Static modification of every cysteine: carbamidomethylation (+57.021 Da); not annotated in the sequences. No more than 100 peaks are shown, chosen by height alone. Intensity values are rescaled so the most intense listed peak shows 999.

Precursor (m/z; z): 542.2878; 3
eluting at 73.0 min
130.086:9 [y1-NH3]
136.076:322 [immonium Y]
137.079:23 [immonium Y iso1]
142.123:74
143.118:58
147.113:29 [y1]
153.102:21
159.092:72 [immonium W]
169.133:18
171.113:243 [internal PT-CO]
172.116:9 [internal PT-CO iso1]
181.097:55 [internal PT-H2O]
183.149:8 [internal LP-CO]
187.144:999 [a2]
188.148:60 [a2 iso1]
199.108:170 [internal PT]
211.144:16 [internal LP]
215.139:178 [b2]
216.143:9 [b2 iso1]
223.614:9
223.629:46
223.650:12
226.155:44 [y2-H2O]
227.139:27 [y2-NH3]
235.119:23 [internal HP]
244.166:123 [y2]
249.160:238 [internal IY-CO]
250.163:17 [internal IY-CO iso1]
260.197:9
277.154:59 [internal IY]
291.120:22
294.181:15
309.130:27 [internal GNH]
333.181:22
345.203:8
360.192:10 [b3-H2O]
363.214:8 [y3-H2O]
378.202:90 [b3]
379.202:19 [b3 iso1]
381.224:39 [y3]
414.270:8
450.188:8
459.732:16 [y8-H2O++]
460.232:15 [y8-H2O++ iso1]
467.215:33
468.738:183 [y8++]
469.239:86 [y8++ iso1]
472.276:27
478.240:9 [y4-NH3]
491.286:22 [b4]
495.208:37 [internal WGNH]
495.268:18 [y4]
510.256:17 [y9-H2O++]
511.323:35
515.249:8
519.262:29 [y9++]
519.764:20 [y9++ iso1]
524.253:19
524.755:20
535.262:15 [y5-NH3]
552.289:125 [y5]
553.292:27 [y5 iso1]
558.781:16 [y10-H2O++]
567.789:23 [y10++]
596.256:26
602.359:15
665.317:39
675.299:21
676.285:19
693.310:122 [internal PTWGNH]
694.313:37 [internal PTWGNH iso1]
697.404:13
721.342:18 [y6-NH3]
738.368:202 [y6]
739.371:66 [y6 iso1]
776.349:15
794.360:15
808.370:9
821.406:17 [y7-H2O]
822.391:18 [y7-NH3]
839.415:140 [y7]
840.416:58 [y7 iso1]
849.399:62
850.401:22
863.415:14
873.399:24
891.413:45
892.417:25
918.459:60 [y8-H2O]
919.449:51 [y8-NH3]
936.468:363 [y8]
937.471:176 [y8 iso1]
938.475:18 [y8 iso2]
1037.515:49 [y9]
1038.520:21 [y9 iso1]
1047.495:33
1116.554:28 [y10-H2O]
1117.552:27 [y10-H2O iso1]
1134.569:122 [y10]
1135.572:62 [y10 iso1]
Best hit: TIYLPTPTWGNHPK 0.99
PTMs: none
Chemical formula: C77H113N19O20
Error: +0.4 ppm
Matched intensity: 86%
Cleavages seen: 12 of 13
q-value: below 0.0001
Protein match: Aspartate aminotransferase (KK1_011411, A0A151TDQ6)
Protein's organism: Cajanus cajan
Order taken from the database: T1-I2

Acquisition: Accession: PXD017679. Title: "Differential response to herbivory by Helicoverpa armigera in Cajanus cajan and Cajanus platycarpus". Taxonomy: Cajanus cajan. Conditions of this sample: material: leaf. Proteolysis: trypsin. Analysis was carried out on Q Exactive HF.